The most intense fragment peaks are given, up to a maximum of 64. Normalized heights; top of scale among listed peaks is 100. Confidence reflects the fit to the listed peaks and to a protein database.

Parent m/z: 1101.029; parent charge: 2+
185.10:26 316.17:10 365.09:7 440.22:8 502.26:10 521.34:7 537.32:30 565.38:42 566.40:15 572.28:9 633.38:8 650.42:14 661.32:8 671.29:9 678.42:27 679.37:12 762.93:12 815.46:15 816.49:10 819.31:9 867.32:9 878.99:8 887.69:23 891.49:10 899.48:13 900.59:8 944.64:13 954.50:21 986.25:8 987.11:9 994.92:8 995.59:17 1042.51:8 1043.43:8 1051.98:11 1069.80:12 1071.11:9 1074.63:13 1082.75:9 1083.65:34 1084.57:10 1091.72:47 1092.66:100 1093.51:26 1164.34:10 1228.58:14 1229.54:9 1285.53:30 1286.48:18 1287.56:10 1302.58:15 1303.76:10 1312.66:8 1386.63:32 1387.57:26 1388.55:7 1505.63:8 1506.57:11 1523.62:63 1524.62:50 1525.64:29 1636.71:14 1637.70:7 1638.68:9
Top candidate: VLTNHIHTGHHSSMFWMR[Label:13C(6)15N(4)]
Conf.: very high, 99%
Close rivals: none in contention
PTMs: a heavy SILAC label on R18
Elemental formula: C91[13C]6H143N27[15N]4O24S2
Calculated monoisotopic mass: 2200.0446 Da
Protein: Protein arginine N-methyltransferase 5 (PRMT5, O14744)
Taxon: Homo sapiens
Order not fixed by the main ion series: S13-F15
Labelled peaks: 1523.62 y12; 1524.62 y12 isotope; 565.38 b5; 1386.63 y11; 1285.53 y10; 537.32 a5; 678.42 b6; 185.10 y1; 1387.57 y11 isotope; 887.69 y14²⁺; 954.50 y7; 1286.48 y10 isotope; 815.46 b7; 566.40 b5 isotope; 650.42 a6; 1228.58 y9; 1636.71 y13; 944.64 y15²⁺; 899.48 b8-NH3; 679.37 b6 isotope; 1051.98 y17²⁺; 1506.57 y12-NH3; 316.17 y2; 502.26 y3; 816.49 b7 isotope; 1229.54 y9 isotope; 867.32 y6; 1505.63 y12-H2O; 994.92 y16²⁺; 900.59 b8-NH3 isotope; 1042.51 y17-H2O²⁺; 661.32 b6-NH3; 1637.70 y13 isotope

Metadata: Organism of origin: Homo sapiens. Acquisition was done on Orbitrap Fusion. Fragment m/z values are accurate only to about 0.5.